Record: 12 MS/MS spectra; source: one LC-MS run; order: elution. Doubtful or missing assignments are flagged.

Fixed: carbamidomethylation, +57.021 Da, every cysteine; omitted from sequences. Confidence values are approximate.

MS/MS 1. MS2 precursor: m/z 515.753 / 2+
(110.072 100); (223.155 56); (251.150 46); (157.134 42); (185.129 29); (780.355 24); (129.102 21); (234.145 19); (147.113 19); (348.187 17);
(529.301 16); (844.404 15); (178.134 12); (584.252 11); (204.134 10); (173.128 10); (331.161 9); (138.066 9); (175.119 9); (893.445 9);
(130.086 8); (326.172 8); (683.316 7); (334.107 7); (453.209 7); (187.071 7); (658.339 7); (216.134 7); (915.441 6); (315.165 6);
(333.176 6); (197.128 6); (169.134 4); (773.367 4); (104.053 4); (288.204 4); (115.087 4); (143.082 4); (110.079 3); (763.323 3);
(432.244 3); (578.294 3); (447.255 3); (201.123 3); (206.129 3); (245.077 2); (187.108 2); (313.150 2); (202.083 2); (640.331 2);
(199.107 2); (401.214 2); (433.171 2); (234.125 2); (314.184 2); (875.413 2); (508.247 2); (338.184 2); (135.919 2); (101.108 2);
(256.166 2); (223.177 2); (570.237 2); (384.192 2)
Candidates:
- HLSDMVNSK, near certain
PTMs: none | Formula: C42H71N13O15S | Share of listed intensity explained: 62% | Cleavages seen: 8 of 8
Interpreted peaks:
ion	m/z
y1 +K	147.11
y2 +S	234.15
y3 +N	348.19
y4 +V	447.26
y5 +M	578.29
y7 +SD	780.36
y8 +L	893.45
b2 +HL	251.15
b3 +S	338.18
b4 +D	453.21
b5 +M	584.25
b6 +V	683.32
y1-H2O	129.10
y1-NH3	130.09
y2-H2O	216.13
y3-NH3	331.16
y7-NH3	763.32
a2	223.16
LS-CO internal	173.13
LS internal	201.12
NS internal	202.08
SDM internal	334.11
K immonium	101.11
M immonium	104.05
H immonium	110.07

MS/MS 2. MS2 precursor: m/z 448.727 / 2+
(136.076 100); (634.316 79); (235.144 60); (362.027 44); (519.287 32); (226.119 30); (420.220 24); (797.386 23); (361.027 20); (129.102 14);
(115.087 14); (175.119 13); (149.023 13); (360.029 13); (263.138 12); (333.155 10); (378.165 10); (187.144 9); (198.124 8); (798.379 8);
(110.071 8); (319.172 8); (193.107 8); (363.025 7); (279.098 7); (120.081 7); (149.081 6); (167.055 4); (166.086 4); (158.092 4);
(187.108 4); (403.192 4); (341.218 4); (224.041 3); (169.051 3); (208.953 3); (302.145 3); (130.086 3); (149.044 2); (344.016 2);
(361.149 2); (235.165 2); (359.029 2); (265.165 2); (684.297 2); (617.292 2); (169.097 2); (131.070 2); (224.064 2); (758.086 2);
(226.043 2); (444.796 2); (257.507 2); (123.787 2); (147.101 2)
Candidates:
- VYDVTSGR, near certain
PTMs: none | Formula: C38H61N11O14 | Share of listed intensity explained: 54% | Cleavages seen: 5 of 7
Interpreted peaks:
ion	m/z
y1 +R	175.12
y3 +SG	319.17
y4 +T	420.22
y5 +V	519.29
y6 +D	634.32
b2 +VY	263.14
b3 +D	378.17
y1-NH3	158.09
y3-NH3	302.15
y4-NH3	403.19
y6-NH3	617.29
a2	235.14
YD internal	279.10
Y immonium	136.08

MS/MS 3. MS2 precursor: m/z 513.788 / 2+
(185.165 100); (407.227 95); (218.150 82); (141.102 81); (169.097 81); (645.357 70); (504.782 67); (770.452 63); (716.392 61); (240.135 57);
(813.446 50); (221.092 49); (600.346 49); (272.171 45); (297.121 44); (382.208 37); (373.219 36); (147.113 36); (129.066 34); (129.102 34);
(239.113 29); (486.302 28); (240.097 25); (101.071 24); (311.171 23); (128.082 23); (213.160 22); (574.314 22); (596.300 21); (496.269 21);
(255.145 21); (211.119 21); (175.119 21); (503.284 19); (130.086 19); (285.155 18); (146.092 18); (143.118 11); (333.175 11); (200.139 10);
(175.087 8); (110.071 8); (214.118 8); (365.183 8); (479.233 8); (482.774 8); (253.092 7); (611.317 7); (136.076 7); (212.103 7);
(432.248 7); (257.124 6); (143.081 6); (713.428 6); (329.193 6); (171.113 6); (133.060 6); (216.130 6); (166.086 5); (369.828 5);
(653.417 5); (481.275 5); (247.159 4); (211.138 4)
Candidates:
- QQGLNITPR, near certain
PTMs: none | Formula: C43H75N15O14 | Share of listed intensity explained: 28% | Cleavages seen: 7 of 8
Interpreted peaks:
ion	m/z
y1 +R	175.12
y2 +P	272.17
y3 +T	373.22
y4 +I	486.30
y5 +N	600.35
y6 +L	713.43
y7 +G	770.45
b2 +QQ	257.12
y2-NH3	255.15
b2-H2O	239.11
b2-NH3	240.10
b3-NH3	297.12
a1	101.07
prec-H2O++	504.78
GLN internal	285.16
Looks chimeric with: LVPAAAAVDAK, charge 2, m/z 513.30; its peaks: y1 147.11, b2 213.16, y2 218.15, y3 333.18, y4 432.25, y5 503.28, y7 645.36, y8 716.39, y9 813.45

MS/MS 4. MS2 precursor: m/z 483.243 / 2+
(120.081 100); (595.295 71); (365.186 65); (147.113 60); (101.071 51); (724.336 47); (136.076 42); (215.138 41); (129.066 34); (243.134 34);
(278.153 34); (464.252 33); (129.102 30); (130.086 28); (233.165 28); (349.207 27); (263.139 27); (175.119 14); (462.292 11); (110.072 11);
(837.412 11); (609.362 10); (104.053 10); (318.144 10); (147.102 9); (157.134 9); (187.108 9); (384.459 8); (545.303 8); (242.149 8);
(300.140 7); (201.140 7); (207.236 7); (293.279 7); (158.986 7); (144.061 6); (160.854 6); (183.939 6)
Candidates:
- GALEMVSMK, near certain
PTMs: none | Formula: C40H72N10O13S2 | Share of listed intensity explained: 61% | Cleavages seen: 7 of 8 | Taxon: Oryza sativa
Interpreted peaks:
ion	m/z
y1 +K	147.11
y2 +M	278.15
y3 +S	365.19
y4 +V	464.25
y5 +M	595.30
y6 +E	724.34
y7 +L	837.41
b2 +GA	129.07
b3 +L	242.15
y1-H2O	129.10
y1-NH3	130.09
a2	101.07
VS internal	187.11
LE-CO internal	215.14
LE internal	243.13
M immonium	104.05

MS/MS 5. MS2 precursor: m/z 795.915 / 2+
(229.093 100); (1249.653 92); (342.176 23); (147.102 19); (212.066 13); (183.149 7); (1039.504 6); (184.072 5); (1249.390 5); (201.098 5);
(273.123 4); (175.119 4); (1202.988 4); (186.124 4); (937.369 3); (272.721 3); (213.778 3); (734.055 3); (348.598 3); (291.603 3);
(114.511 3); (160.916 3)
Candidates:
- NNIPLSTAATANFTR, very likely
PTMs: none | Formula: C68H111N21O23 | Share of listed intensity explained: 78% | Cleavages seen: 4 of 14 | Taxon: Oryza sativa
Interpreted peaks:
ion	m/z
y1 +R	175.12
y10	1039.50
y12 +PL	1249.65
b2 +NN	229.09
b3 +I	342.18
b2-NH3	212.07
a2	201.10

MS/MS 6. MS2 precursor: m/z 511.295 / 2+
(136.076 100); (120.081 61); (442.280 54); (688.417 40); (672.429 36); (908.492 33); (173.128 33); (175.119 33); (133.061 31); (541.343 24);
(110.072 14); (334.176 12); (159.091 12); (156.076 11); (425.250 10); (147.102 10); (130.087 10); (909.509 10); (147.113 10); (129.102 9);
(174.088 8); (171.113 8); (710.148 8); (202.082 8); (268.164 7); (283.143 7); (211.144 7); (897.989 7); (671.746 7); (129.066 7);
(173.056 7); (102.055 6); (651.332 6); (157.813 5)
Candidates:
- IGYFVPAVR, near certain
PTMs: none | Formula: C50H76N12O11 | Share of listed intensity explained: 59% | Cleavages seen: 6 of 8
Interpreted peaks:
ion	m/z
y1 +R	175.12
y4 +PAV	442.28
y5 +V	541.34
y6 +F	688.42
y8 +GY	908.49
b2 +IG	171.11
b3 +Y	334.18
y4-NH3	425.25
VPA internal	268.16
F immonium	120.08
Y immonium	136.08

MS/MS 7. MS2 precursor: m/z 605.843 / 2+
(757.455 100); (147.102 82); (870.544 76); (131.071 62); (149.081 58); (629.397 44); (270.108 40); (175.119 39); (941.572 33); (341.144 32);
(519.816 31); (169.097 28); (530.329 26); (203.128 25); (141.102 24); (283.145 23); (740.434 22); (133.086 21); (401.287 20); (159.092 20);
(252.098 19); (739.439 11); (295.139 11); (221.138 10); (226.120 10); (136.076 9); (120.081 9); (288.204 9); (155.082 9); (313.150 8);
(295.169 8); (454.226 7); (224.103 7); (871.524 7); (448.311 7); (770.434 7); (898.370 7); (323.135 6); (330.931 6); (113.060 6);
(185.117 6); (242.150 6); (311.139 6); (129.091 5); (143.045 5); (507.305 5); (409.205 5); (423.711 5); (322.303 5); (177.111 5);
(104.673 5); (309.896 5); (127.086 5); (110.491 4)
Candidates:
- DGPALQVELLR, near certain
PTMs: none | Formula: C53H91N15O17 | Share of listed intensity explained: 57% | Cleavages seen: 9 of 10 | Taxon: Oryza sativa
Interpreted peaks:
ion	m/z
y1 +R	175.12
y2 +L	288.20
y3 +L	401.29
y4 +E	530.33
y5 +V	629.40
y6 +Q	757.46
y7 +L	870.54
y8 +A	941.57
y9++ +P	519.82
b3 +DGP	270.11
b4 +A	341.14
b5 +L	454.23
y6-H2O	739.44
y6-NH3	740.43
b3-H2O	252.10
b4-H2O	323.14
a4	313.15
GP-CO internal	127.09
PA-CO internal	141.10
GP internal	155.08
PA internal	169.10
GPA internal	226.12
LQ internal	242.15

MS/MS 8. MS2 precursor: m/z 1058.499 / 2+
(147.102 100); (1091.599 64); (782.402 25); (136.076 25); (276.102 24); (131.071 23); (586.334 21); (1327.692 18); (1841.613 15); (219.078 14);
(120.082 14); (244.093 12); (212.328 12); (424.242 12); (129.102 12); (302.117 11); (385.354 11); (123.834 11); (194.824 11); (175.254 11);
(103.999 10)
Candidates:
- SMGYNEDDLPLVSFQSVSK, toss-up
Interpreted peaks:
ion	m/z
y7	782.40
y10 +PLV	1091.60
b2 +SM	219.08
b3 +G	276.10
y1-H2O	129.10
F immonium	120.08
Y immonium	136.08

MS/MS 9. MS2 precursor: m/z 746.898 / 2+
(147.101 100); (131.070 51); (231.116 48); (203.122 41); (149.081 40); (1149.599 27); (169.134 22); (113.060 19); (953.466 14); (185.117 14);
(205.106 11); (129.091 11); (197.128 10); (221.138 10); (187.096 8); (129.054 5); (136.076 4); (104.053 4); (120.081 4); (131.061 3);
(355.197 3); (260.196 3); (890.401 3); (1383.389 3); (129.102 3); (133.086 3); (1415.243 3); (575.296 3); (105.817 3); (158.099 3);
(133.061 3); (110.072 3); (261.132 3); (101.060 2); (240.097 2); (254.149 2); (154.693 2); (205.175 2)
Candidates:
- MVIPVGTMFQELK, very likely
PTMs: none | Formula: C68H113N15O18S2 | Share of listed intensity explained: 31% | Cleavages seen: 4 of 12
Interpreted peaks:
ion	m/z
y2 +LK	260.20
y8	953.47
y10 +PV	1149.60
y10++	575.30
b2 +MV	231.12
y1-H2O	129.10
a2	203.12
PVG internal	254.15
PVGT internal	355.20
M immonium	104.05
F immonium	120.08

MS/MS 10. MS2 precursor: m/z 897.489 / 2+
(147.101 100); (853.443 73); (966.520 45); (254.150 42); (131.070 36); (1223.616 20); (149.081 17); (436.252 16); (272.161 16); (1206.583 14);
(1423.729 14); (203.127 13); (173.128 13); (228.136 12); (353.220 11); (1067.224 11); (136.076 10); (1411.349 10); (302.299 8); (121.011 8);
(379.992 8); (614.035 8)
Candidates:
- LGTVTVQELPFFDTVK, very likely
PTMs: none | Formula: C84H132N18O25 | Share of listed intensity explained: 46% | Cleavages seen: 5 of 15
Interpreted peaks:
ion	m/z
y7	853.44
y8 +L	966.52
y10 +QE	1223.62
y12 +TV	1423.73
b3 +LGT	272.16
y10-NH3	1206.58
b3-H2O	254.15
b4-H2O	353.22

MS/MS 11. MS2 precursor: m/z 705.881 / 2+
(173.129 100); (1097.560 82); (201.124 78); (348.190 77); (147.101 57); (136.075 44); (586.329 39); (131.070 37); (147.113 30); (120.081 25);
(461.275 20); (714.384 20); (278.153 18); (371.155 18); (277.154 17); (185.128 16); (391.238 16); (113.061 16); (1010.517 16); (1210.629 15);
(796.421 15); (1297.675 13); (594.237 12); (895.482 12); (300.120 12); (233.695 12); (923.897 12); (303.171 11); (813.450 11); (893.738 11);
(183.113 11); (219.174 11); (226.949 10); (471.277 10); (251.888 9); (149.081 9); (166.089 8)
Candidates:
- LSISDVEYLLMK, near certain
PTMs: none | Formula: C64H107N13O20S | Share of listed intensity explained: 50% | Cleavages seen: 9 of 11
Interpreted peaks:
ion	m/z
y1 +K	147.11
y2 +M	278.15
y3 +L	391.24
y6 +EYL	796.42
y7 +V	895.48
y8 +D	1010.52
y9 +S	1097.56
y10 +I	1210.63
y11 +S	1297.68
b2 +LS	201.12
b2-H2O	183.11
a2	173.13
YL internal	277.15
Y immonium	136.08

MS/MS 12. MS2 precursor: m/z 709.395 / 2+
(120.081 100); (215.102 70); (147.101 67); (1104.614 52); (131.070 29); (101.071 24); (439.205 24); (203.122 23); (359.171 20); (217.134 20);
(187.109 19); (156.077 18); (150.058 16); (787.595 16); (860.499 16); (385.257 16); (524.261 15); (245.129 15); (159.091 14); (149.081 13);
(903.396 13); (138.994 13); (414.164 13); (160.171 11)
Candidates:
- DVVPFNFLTPLR, very likely
PTMs: none | Formula: C68H104N16O17 | Share of listed intensity explained: 51% | Cleavages seen: 4 of 11
Interpreted peaks:
ion	m/z
y3 +PLR	385.26
y7	860.50
y9 +PF	1104.61
b2 +DV	215.10
a2	187.11
PF-CO internal	217.13
PF internal	245.13
PFN internal	359.17
F immonium	120.08

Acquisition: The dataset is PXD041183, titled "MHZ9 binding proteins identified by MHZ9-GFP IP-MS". Taxon: Oryza sativa. Seedlings treated with ethylene, proteins extracted in NP-40 IP buffer, GFP-Trap bead immunoprecipitation, elution in SDS loading buffer; LC-MS/MS on a Q Exactive. The proteins were cleaved with trypsin. The spectra were recorded on Q Exactive.